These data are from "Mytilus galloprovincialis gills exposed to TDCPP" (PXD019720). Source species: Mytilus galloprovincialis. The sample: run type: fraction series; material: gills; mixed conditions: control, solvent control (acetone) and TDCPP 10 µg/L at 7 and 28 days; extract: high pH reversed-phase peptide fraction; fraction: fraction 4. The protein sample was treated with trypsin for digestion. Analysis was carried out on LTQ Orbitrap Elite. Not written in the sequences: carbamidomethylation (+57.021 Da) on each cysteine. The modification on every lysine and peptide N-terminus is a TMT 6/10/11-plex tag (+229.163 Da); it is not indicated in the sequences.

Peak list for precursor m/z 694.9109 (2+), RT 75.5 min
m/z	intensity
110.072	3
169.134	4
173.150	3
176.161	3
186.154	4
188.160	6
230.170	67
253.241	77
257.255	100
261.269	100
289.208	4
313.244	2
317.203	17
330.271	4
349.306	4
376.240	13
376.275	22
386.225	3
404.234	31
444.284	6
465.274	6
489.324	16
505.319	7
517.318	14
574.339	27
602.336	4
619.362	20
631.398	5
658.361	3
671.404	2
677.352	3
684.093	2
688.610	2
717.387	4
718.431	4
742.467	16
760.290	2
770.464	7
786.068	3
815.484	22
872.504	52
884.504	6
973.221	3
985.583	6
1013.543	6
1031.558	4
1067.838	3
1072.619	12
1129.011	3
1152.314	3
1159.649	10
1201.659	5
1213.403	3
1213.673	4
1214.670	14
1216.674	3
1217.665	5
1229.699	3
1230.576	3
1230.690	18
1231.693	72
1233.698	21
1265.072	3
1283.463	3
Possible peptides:
1) SSIGPVNEK: very strong
Modified residues: only the fixed ones
Chemical formula: C55[13C]8H107N13[15N]2O19
Monoisotopic mass: 1387.8077 Da
Backbone bonds with an ion: 8 of 8
Stretches of unproven order: none
What each peak is:
110.072	3	?
169.134	4	?
173.150	3	?
176.161	3	?
186.154	4	?
188.160	6	?
230.170	67	tag ion
253.241	77	?
257.255	100	?
261.269	100	?
289.208	4	a1
313.244	2	?
317.203	17	b1
330.271	4	?
349.306	4	?
376.240	13	a2
376.275	22	y1
386.225	3	b2-H2O
404.234	31	b2
444.284	6	?
465.274	6	?
489.324	16	a3
505.319	7	y2
517.318	14	b3
574.339	27	b4
602.336	4	y3-NH3
619.362	20	y3
631.398	5	?
658.361	3	?
671.404	2	?
677.352	3	?
684.093	2	?
688.610	2	?
717.387	4	?
718.431	4	y4
742.467	16	a6
760.290	2	?
770.464	7	b6
786.068	3	?
815.484	22	y5
872.504	52	y6
884.504	6	b7
973.221	3	?
985.583	6	y7
1013.543	6	b8
1031.558	4	?
1067.838	3	?
1072.619	12	y8
1129.011	3	?
1152.314	3	?
1159.649	10	?
1201.659	5	?
1213.403	3	?
1213.673	4	?
1214.670	14	?
1216.674	3	?
1217.665	5	?
1229.699	3	?
1230.576	3	?
1230.690	18	?
1231.693	72	?
1233.698	21	?
1265.072	3	?
1283.463	3	?